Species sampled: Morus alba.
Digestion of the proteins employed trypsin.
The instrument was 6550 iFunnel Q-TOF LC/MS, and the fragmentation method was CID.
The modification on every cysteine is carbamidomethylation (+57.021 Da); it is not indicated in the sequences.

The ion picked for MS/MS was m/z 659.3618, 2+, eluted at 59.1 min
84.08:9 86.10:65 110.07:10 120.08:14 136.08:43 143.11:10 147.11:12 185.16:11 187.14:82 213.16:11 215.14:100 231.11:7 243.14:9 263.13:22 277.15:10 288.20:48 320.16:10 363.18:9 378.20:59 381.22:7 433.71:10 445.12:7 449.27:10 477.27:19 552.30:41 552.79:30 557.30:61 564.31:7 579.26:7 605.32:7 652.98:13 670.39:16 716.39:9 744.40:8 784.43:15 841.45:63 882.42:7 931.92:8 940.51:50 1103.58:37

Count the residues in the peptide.
It has 12 residues.

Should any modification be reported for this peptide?
None.

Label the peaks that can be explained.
[(86.10, "L/I immonium"), (136.08, "Y immonium"), (187.14, "a2"), (215.14, "b2"), (277.15, "int(LY)"), (288.20, "y2"), (320.16, "int(YVG)"), (378.20, "b3"), (477.27, "b4"), (552.30, "y10++"), (557.30, "y5"), (670.39, "y6"), (784.43, "y7"), (841.45, "y8"), (940.51, "y9"), (1103.58, "y10")]

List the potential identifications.
TLYVGNLPGDIR
Reliability: 99%

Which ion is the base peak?
That's b2 at m/z 215.14, in other words the first 2 residues (TL), charge 1+.

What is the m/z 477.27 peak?
The ion b4 gives the peak at m/z 477.27; it corresponds to the first 4 residues (TLYV), charge 1+.